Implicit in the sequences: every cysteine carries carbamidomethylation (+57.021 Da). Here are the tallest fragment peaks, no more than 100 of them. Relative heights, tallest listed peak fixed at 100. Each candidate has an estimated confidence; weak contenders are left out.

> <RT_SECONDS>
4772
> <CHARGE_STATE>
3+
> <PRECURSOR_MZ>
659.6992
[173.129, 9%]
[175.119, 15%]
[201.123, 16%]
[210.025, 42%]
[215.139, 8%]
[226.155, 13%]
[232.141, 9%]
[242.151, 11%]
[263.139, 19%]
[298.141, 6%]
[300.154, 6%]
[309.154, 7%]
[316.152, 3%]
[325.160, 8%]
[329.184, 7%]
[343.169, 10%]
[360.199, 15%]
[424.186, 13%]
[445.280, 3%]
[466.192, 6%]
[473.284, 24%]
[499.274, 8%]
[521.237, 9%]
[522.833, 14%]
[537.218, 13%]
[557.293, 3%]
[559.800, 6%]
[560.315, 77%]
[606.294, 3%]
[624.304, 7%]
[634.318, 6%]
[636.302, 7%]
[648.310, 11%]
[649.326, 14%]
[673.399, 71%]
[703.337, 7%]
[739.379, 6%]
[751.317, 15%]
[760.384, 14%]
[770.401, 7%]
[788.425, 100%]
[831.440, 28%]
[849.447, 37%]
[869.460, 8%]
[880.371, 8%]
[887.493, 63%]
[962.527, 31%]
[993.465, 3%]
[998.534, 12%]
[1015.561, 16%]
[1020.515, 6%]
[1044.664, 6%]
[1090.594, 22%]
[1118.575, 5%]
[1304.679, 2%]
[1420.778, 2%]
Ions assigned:
ion	m/z
y1 +R	175.119
y2 +G	232.141
y3 +Q	360.199
y4 +I	473.284
y5 +S	560.315
y6 +L	673.399
y7 +D	788.425
y8 +V	887.493
y9 +Q	1015.561
b2 +KP	226.155
b6	649.326
b8 +LS	849.447
b9 +L	962.527
b10 +Q	1090.594
b12 +VD	1304.679
y3-17	343.169
y9-17	998.534
y9-18^2	499.274
b8-18	831.440
int(LS-28)	173.129
int(LS)	201.123
int(LQ)	242.151
int(DLS-18)	298.141
int(PPN)	309.154
int(DLS)	316.152
int(SLQ)	329.184
int(PPND)	424.186
int(PPPND)	521.237
int(PPPNDL)	634.318
Candidate: KPPPNDLSLQVDLSIQGR
Confidence in the match: 99%
Close rivals: none found
Modifications: none | Chemical formula: C86H145N25O28 | Mass error: +3.4 ppm | Intensity explained: 73% | Cleavages seen: 12 of 17 | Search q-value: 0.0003 | Protein's organism: Salmo salar | Observed mass: 1976.076 Da | Residues whose order the peaks leave open: K1-P2, P3-D6, L7-S8

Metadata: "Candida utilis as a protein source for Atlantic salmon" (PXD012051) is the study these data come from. Species sampled: Salmo salar. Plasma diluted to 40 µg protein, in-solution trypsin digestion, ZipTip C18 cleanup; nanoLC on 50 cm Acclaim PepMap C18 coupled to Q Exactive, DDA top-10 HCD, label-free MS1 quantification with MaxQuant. The sample was digested using trypsin. Note that the instrument was Q Exactive.